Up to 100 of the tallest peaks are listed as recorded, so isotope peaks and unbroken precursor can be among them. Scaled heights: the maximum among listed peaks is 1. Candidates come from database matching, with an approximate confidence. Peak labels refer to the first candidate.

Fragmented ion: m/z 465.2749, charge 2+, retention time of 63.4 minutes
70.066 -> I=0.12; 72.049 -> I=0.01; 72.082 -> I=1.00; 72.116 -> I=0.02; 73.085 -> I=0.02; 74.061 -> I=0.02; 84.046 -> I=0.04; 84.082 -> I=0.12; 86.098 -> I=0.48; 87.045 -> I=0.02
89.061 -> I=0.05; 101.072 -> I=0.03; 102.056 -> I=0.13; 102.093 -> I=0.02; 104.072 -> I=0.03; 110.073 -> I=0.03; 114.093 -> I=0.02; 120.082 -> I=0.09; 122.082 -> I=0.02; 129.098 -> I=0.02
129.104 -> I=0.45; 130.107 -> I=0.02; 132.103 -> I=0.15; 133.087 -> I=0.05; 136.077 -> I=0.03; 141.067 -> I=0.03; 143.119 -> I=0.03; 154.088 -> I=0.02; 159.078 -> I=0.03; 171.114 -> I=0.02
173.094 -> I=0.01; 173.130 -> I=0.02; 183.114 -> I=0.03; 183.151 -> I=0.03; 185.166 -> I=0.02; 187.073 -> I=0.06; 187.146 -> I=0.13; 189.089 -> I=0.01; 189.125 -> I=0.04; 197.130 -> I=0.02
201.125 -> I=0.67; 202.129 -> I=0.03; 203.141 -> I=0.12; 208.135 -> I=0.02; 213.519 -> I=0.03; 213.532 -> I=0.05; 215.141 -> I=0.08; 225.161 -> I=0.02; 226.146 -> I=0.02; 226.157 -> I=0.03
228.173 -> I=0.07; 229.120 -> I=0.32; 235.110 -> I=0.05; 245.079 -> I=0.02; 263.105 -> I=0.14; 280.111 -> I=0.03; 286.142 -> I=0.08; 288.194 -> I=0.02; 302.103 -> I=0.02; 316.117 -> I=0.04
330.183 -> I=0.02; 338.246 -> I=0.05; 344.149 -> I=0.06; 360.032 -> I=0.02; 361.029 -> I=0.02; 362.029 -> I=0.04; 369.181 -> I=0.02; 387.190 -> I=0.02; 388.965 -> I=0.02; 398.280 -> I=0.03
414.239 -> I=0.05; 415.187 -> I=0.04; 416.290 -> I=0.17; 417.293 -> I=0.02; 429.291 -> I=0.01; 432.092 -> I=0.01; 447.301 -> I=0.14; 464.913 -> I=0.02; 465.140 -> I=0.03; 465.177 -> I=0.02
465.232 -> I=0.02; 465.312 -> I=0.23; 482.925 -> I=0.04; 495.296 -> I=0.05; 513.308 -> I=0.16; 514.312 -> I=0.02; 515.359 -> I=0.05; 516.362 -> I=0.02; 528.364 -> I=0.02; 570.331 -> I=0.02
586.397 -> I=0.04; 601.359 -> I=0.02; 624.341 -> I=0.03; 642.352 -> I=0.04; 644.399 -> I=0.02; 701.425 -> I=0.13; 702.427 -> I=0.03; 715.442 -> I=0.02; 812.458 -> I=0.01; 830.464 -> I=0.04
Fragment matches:
y1: 132.103
y2: 189.125
y3: 288.194
y4: 416.290
y5: 515.359
y6: 586.397
y7: 701.425
y8: 830.464
b2: 229.120
b3: 344.149
b4: 415.187
b6: 642.352
y1-H2O: 114.093
y2-H2O: 171.114
y4-H2O: 398.280
y8-H2O: 812.458
b6-H2O: 624.341
a2: 201.125
a4: 387.190
int. DA-CO: 159.078
int. DA: 187.073
int. VK: 228.173
int. ED: 245.079
int. DAV: 286.142
int. EDA: 316.117
int. DAVK: 414.239
imm. V: 72.082
imm. E-H2O: 84.046
imm. K-NH3: 84.082
imm. L/I: 86.098
imm. E: 102.056
imm. V isotope: 73.085
a2 isotope: 202.129
y4 isotope: 417.293
y5 isotope: 516.362
y7 isotope: 702.427
Interpretation: VEDAVKVGL
Certainty: 99%
Chemical formula: C41H72N10O14
Calculated monoisotopic mass: 928.5229 Da
Share of listed intensity explained: 58%
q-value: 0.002
Protein: Epiplakin (EPPK1, P58107)
Species: Homo sapiens
Observed mass: 928.535 Da

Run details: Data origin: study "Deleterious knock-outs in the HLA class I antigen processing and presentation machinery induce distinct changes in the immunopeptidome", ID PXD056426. The sample was taken from Homo sapiens. Conditions of this sample: strain: HAP1; material: cultured cells; extract: HLA class I immunopeptides (W6/32 immunoprecipitation). No protease digestion was performed before the peptides were measured. The peptide ions were fragmented by HCD; the mass spectrometer was Q Exactive HF.